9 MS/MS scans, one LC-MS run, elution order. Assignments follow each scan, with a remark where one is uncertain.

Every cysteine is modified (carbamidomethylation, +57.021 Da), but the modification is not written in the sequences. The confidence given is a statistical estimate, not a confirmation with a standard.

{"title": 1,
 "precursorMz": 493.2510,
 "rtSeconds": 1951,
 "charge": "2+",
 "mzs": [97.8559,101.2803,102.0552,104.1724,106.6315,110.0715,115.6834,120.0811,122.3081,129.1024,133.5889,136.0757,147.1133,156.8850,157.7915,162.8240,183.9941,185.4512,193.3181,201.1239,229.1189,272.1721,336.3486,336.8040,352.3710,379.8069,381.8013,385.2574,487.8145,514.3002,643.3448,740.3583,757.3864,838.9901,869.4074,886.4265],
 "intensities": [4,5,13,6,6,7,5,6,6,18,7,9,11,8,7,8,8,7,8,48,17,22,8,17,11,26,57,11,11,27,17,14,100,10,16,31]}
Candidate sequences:
1. VENEELPR [0.99]
Chemical formula: C41H68N12O16
Matched intensity: 53%
Measured neutral mass: 984.487 Da
Ions assigned: 102.0552 -> imm. E, 201.1239 -> a2, 229.1189 -> b2, 272.1721 -> y2, 385.2574 -> y3, 514.3002 -> y4, 643.3448 -> y5, 740.3583 -> y6-NH3, 757.3864 -> y6, 869.4074 -> y7-NH3, 886.4265 -> y7

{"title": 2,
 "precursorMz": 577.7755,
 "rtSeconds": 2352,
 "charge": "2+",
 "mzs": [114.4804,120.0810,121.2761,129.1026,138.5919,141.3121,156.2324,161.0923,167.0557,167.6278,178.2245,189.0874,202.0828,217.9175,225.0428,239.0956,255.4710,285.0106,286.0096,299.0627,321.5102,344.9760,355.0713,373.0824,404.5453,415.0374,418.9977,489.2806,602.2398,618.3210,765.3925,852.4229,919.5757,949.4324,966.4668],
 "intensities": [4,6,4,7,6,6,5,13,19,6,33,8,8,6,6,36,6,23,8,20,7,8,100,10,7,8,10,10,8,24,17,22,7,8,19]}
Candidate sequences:
1. TSNSFENSLR [0.99]
Chemical formula: C47H75N15O19
Matched intensity: 26%
Measured neutral mass: 1153.536 Da
Ions assigned: 120.0810 -> imm. F, 161.0923 -> a2, 189.0874 -> b2, 489.2806 -> y4, 618.3210 -> y5, 765.3925 -> y6, 852.4229 -> y7, 949.4324 -> y8-NH3, 966.4668 -> y8

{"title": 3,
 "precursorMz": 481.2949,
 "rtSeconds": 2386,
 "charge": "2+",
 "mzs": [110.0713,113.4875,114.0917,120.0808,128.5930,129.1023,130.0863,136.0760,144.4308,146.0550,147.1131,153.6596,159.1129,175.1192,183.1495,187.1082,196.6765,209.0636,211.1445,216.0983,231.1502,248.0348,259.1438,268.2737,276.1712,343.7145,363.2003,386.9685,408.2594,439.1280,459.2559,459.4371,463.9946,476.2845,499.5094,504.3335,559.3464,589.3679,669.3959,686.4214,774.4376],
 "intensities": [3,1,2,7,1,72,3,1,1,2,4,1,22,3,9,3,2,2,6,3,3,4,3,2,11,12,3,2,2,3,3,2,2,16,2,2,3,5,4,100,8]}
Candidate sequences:
1. FKPIISTR [0.99]
Chemical formula: C45H76N12O11
Matched intensity: 54%
Measured neutral mass: 960.575 Da
Ions assigned: 120.0808 -> imm. F, 175.1192 -> y1, 183.1495 -> int PI-CO, 211.1445 -> int PI, 259.1438 -> b2-NH3, 276.1712 -> b2, 343.7145 -> b6++, 363.2003 -> y3, 459.2559 -> y4-NH3, 476.2845 -> y4, 589.3679 -> y5, 669.3959 -> b6-NH3, 686.4214 -> b6

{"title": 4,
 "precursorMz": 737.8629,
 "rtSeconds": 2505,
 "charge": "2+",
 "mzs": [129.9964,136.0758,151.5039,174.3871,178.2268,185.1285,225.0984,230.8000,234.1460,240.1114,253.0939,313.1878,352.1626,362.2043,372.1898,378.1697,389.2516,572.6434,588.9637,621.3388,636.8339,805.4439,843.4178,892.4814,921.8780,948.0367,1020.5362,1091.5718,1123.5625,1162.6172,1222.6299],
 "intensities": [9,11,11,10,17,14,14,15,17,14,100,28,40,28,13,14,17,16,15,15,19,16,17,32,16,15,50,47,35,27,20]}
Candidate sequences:
1. DHVENLEYIQSK [0.90]
Chemical formula: C64H99N17O23
Matched intensity: 37%
Measured neutral mass: 1473.711 Da
Ions assigned: 136.0758 -> imm. Y, 225.0984 -> a2, 234.1460 -> y2, 253.0939 -> b2, 352.1626 -> b3, 362.2043 -> y3, 1123.5625 -> y9, 1222.6299 -> y10

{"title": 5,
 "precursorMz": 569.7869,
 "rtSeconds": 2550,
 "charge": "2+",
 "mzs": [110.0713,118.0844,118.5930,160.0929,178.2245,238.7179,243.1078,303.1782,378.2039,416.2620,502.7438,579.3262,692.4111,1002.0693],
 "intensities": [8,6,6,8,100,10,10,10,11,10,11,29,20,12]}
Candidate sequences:
1. GGGGAM[Oxidation]LYLQR [0.90]
Chemical formula: C48H79N15O15S
Matched intensity: 31%
Measured neutral mass: 1137.559 Da
Ions assigned: 243.1078 -> int GGGA, 303.1782 -> y2, 416.2620 -> y3, 579.3262 -> y4, 692.4111 -> y5

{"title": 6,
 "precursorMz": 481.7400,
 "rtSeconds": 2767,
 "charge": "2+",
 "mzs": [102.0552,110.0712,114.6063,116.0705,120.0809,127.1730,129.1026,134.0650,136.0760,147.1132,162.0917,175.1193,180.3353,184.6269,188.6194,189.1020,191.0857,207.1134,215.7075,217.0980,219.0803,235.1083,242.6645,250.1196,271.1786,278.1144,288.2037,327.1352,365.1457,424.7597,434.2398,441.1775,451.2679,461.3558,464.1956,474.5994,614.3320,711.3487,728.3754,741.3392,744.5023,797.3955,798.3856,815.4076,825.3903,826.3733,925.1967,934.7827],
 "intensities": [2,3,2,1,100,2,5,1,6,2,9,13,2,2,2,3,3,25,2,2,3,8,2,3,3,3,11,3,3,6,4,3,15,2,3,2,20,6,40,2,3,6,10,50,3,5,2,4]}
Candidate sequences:
1. FSNYYLR [0.99]
Chemical formula: C46H63N11O12
Matched intensity: 81%
Measured neutral mass: 961.465 Da
Ions assigned: 120.0809 -> imm. F, 136.0760 -> imm. Y, 175.1193 -> y1, 207.1134 -> a2, 217.0980 -> b2-H2O, 235.1083 -> b2, 250.1196 -> int NY-CO, 271.1786 -> y2-NH3, 278.1144 -> int NY, 288.2037 -> y2, 327.1352 -> int YY, 365.1457 -> int SNY, 434.2398 -> y3-NH3, 441.1775 -> int NYY, 451.2679 -> y3, 614.3320 -> y4, 711.3487 -> y5-NH3, 728.3754 -> y5, 797.3955 -> y6-H2O, 798.3856 -> y6-NH3, 815.4076 -> y6

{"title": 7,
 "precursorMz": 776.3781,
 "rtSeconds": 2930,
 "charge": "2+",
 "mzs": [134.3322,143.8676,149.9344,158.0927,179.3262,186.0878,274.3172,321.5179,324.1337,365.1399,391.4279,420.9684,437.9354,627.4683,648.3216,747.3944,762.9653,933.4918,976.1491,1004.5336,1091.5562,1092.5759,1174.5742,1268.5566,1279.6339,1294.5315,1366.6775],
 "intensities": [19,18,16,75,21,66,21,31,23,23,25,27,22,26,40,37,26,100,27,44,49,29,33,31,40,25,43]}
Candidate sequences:
1. NASSTSASVVEDLSGK [0.90]
Chemical formula: C62H106N18O28
Matched intensity: 56%
Measured neutral mass: 1550.742 Da
Ions assigned: 158.0927 -> a2, 186.0878 -> b2, 648.3216 -> y6, 747.3944 -> y7, 933.4918 -> y9, 1004.5336 -> y10, 1091.5562 -> y11, 1174.5742 -> y12-H2O, 1279.6339 -> y13, 1366.6775 -> y14

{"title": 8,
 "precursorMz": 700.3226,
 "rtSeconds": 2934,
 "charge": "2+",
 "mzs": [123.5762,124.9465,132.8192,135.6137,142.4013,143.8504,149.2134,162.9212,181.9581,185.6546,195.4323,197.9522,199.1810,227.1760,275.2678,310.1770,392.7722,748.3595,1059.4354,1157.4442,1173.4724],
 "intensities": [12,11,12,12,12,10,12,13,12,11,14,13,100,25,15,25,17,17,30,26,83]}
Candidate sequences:
1. LLNDENDFEYK [0.90]
Chemical formula: C62H90N14O23
Matched intensity: 54%
Measured neutral mass: 1398.631 Da
Ions assigned: 199.1810 -> a2, 227.1760 -> b2, 310.1770 -> y2, 1059.4354 -> y8, 1173.4724 -> y9

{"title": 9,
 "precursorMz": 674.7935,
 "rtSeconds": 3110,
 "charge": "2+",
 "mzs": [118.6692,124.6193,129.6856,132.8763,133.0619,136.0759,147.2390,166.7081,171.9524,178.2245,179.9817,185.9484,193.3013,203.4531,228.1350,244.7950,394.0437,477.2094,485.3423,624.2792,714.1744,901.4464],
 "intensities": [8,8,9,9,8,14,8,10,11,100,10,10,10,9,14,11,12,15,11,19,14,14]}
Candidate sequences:
1. [Gln->pyro-Glu]-QVEHFSFDNDK [0.60]
Measured neutral mass: 1347.572 Da
Ions assigned: 477.2094 -> b4, 624.2792 -> b5

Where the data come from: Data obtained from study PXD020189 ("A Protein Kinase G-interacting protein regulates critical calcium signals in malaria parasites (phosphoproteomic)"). In terms of species, the sample is from Plasmodium berghei ANKA. The peptides come from proteins digested with trypsin. Mass spectrometer: Orbitrap Fusion Lumos.